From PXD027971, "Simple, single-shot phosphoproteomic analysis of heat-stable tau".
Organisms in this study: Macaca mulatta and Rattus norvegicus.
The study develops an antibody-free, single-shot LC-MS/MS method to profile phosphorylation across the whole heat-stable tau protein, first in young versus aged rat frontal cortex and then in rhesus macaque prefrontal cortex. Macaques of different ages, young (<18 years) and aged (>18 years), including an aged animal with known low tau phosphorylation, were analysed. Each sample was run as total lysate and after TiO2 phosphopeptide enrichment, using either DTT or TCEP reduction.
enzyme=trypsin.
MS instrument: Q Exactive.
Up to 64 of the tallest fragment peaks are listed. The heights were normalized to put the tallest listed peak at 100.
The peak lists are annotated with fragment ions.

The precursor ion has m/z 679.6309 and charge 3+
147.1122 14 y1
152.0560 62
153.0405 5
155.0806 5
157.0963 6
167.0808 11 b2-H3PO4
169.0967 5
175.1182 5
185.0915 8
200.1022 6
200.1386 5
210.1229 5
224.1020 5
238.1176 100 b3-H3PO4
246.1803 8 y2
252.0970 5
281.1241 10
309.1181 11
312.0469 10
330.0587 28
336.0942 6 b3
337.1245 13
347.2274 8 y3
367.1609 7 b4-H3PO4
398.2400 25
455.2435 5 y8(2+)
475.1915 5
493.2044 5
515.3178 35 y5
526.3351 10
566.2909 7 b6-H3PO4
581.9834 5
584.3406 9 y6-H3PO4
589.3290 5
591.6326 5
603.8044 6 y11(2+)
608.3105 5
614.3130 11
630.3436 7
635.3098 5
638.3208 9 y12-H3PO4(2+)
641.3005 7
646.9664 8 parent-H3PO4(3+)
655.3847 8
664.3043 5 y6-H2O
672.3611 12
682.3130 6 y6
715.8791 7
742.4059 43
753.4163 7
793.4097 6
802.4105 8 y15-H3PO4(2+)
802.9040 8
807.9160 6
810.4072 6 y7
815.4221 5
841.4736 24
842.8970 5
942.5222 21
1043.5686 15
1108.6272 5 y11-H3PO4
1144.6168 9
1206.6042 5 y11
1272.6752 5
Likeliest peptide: S[+79.9663]PAEAKS[+79.9663]PAEVKS[+79.9663]PATVK, probability 95%
Modified residues: phosphorylation on S1, phosphorylation on S7 and phosphorylation on S13; Theoretical neutral mass: 2035.8670 Da; Matched intensity: 36%; Cleavages seen: 9 of 17; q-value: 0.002; Protein's organism: Rattus norvegicus; Measured neutral mass: 2035.871 Da; Order taken from the database: S1-A3, E4-S7, P8-E10, P14-A15